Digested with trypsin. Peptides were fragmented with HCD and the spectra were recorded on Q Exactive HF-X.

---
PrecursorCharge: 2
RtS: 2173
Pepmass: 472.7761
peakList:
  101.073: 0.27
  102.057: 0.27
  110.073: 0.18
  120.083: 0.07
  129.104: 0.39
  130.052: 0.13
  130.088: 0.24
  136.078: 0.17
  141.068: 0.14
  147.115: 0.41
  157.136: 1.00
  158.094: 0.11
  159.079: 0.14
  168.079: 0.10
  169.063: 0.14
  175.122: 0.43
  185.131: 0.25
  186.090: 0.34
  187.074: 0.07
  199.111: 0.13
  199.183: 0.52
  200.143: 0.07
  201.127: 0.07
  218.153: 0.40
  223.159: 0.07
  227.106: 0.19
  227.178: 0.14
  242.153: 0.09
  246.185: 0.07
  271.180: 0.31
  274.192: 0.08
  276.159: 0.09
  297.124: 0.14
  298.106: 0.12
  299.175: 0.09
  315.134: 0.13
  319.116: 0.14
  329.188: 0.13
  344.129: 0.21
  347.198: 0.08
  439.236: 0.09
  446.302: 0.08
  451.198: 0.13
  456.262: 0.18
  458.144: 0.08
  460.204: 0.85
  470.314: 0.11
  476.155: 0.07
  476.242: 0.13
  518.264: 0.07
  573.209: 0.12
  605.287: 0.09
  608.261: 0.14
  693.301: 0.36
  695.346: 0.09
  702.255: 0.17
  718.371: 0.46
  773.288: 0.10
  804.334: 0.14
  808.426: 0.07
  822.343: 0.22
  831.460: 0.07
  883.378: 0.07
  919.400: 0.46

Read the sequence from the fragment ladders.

Converting the precursor at m/z 472.7761 (2+) to neutral mass gives 943.538 Da.

The y ladder begins at 19.018 (water plus a proton) and is read from the C-terminus:
y1 147.115: +128.097 = K
y2 276.159: +129.044 = E
y4 476.242: +200.083 = a gap (could be A + E, in either order)
y5 605.287: +129.045 = E
y6 718.371: +113.084 = L/I
y7 831.460: +113.089 = L/I
From the end of the y ladder to the whole peptide (MH+): 113.08 = L/I

Together the steps give LLLE[200.083]EK, with each open stretch written as its mass. L = Leu or Ile.

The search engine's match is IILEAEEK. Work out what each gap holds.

Gap 200.083 -> AE (200.080)
Total: 943.523 Da calculated, 943.538 Da from the precursor.

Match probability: 98%
Matched peaks: 199.183 -> a2 | 718.371 -> y6 | 147.115 -> y1 | 129.104 -> y1-H2O | 102.057 -> Imm-E | 130.088 -> y1-NH3 | 227.178 -> b2 | 476.242 -> y4 | 276.159 -> y2 | 605.287 -> y5 | 831.460 -> y7